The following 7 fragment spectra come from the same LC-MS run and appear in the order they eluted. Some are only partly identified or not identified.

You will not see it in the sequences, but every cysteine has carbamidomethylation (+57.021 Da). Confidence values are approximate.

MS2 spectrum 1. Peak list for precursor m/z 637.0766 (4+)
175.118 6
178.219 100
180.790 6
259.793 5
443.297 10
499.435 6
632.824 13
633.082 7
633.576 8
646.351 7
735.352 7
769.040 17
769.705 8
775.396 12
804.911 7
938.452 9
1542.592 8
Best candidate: K[GG]LTGIKHELQANCYEEVKDR
Reliability: 30%
Close rivals: KLTGIK[GG]HELQANCYEEVKDR, 25%
Localization is not certain.
Peak assignments (top candidate):
parent-NH3^4 632.824
y6 775.396
y7 938.452
y5 646.351
y1 175.118

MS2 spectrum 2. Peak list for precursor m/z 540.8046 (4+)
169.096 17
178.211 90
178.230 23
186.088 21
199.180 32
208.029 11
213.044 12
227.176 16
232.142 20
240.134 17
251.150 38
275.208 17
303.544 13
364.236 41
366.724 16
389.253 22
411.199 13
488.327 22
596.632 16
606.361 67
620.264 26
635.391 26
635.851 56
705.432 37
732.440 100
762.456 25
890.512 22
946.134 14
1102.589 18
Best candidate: LHIIEVGQPAAGNQPFVK[GG]K
Reliability: 99%
Close rivals: -
Precursor error: +1.9 ppm
Source protein: Clathrin heavy chain 2 (CLTCL1, P53675)
Species: Homo sapiens
Residues the ladder does not order: L1-H2, I4-E5, P9-A10, A11-Q14, K18-K19
Peak assignments:
y5 732.440
b5 606.361
y11^2 635.851
b3 364.236
b2 251.150
b6 705.432
int. II-CO 199.180
y4 635.391
b7 762.456
y2 389.253
b8 890.512
y3 488.327
int. GQ 186.088
y9 1102.589
int. PA 169.096
int. PAA 240.134
y5^2 366.724
int. II 227.176
int. PAAGN 411.199

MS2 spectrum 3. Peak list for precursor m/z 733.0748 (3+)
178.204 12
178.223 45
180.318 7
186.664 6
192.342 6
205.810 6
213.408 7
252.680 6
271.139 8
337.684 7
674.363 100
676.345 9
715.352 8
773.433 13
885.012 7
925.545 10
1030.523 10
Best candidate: LKNQVTQLK[GG]EQVPGFTPR
Reliability: 55%
Close rivals: LK[GG]NQVTQLKEQVPGFTPR, 5%
Localization is not certain.
Peak assignments (top candidate):
y6 674.363
y7 773.433
b8 925.545
y9 1030.523
y6^2 337.684

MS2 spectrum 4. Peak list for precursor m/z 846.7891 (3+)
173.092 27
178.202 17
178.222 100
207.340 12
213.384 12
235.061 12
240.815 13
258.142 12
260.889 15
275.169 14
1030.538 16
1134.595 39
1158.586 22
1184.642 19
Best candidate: TAVSGIRPENLK[GG]QGEELEVVQK
Reliability: 60%
Close rivals: -
Peak assignments:
b2 173.092
y10 1158.586
y9 1030.538
y2 275.169
y2-NH3 258.142

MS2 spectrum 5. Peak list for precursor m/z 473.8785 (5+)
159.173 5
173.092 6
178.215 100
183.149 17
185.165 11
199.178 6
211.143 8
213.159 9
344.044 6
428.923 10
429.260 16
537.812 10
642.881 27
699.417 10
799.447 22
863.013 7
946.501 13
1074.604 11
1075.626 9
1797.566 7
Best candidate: EALK[GG]EAVILPIKFPHLFTGK
Reliability: 90%
Close rivals: -
Precursor error: -0.3 ppm
Residues the ladder does not order: E1-I8, P10-I11, P14-K20
Peak assignments:
y11^2 642.881
y7 799.447
y8 946.501
y9 1074.604
y12^2 699.417
y9^2 537.812
y11^3 428.923
a2 173.092

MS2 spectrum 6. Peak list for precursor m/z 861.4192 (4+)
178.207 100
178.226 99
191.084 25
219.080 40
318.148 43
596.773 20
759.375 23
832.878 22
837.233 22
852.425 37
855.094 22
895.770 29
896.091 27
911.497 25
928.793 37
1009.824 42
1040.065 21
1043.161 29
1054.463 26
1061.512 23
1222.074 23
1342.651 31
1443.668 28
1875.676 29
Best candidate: SMVVGWVK[GG]EITQYHNIYADNQVMHFYR
Reliability: 60%
Close rivals: -
Peak assignments:
b3 318.148
b2 219.080
y6 852.425
y20^2 1342.651
y11 1443.668
a2 191.084
b7 759.375
y9-NH3^2 596.773

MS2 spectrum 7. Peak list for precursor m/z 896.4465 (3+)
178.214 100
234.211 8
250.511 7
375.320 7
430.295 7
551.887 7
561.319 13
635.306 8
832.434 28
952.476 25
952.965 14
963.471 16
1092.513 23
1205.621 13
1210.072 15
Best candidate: GVIPMNAK[GG]DLEEALEMGVDWSLR
Reliability: 60%
Close rivals: -
Peak assignments:
y7 832.434
y9 1092.513
y8 963.471
y10 1205.621
y4 561.319

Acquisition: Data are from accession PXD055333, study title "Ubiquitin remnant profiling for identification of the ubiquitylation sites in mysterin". organism=Homo sapiens. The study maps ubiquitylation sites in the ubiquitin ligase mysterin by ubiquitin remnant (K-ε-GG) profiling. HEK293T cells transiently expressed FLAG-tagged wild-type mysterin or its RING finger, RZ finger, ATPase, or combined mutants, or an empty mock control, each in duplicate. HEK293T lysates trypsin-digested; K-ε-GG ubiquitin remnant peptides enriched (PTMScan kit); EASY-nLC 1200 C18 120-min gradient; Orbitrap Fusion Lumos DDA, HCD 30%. Sample conditions: strain: HEK293T; material: cells; genotype: mysterin RING finger mutant (H4014N) overexpression; extract: K-ε-GG ubiquitin remnant peptide enrichment. Proteolysis: trypsin. Run on Orbitrap Fusion Lumos, fragmented with HCD.